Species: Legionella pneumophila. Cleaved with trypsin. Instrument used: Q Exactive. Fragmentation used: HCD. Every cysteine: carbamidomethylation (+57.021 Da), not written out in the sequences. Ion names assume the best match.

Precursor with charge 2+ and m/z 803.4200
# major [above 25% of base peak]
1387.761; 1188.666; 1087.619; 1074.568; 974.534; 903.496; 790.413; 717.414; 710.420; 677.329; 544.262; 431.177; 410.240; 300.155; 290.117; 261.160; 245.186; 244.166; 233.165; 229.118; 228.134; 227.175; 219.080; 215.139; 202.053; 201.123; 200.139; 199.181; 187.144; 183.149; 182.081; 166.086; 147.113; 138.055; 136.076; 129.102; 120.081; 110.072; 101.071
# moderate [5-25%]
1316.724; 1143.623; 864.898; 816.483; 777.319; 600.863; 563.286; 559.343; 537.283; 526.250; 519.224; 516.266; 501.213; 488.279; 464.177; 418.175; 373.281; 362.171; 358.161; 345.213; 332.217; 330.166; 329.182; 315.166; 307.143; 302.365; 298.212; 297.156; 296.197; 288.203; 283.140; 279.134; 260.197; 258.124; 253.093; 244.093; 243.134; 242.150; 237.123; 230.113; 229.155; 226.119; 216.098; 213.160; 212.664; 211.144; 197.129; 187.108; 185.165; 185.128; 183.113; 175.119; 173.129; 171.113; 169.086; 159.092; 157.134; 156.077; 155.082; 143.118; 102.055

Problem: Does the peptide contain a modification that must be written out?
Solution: Yes - oxidation on M2.

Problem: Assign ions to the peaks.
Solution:
101.071: immonium Q
129.102: y1-H2O
147.113: y1
155.082: b2-CH4SO
219.080: b2
226.119: b3-CH4SO
244.166: y2
290.117: b3
297.156: INS-H2O internal
298.212: IAI internal
315.166: INS internal
345.213: y3
418.175: b4
501.213: b5-H2O
519.224: b5
563.286: y5
677.329: y6
790.413: y7
903.496: y8
974.534: y9
1087.619: y10
1188.666: y11
1316.724: y12
1387.761: y13

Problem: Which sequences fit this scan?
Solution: AM(ox)AQTIAIINSMTPK, probability 99%

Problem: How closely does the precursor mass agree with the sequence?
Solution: The theoretical m/z is 803.4206, which gives an error of -0.7 ppm.